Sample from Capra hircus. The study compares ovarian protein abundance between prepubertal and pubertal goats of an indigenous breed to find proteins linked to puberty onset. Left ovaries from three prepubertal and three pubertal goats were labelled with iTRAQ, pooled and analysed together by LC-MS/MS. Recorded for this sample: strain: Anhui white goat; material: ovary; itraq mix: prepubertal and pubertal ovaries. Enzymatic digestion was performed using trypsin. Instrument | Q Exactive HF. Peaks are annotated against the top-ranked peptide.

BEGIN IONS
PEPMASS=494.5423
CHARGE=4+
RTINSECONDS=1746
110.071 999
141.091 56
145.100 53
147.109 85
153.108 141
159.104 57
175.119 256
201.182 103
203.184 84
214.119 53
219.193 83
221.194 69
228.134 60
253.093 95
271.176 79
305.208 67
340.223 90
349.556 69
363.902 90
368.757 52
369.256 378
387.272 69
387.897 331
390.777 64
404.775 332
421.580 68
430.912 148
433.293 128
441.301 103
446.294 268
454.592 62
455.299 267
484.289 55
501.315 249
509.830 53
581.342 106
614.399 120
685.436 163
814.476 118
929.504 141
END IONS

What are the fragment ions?
175.119 (y1), 387.272 (y3), 501.315 (y4), 614.399 (y5), 685.436 (y6), 814.476 (y7), 929.504 (y8), 369.256 (b1++), 404.775 (b2++), 455.299 (b3++), 349.556 (b4+++), 581.342 (b5++), 387.897 (b5+++), 430.912 (b6+++), 454.592 (b7+++), 271.176 (y2-NH3), 484.289 (y4-NH3), 446.294 (b3-H2O++), 214.119 (internal-NV), 228.134 (internal-IN), 253.093 (internal-HD), 110.071 (imm(H))

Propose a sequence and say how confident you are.
1. (itraq8)-K(itraq8)ATHDEAINVLR, confident

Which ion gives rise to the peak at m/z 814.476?
For m/z 814.476, the assignment is y7: the last 7 residues (EAINVLR), charge 1+.

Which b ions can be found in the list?
b1, b2, b3, b4, b5, b6 and b7.

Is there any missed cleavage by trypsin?
Yes: after K1 (1 in all).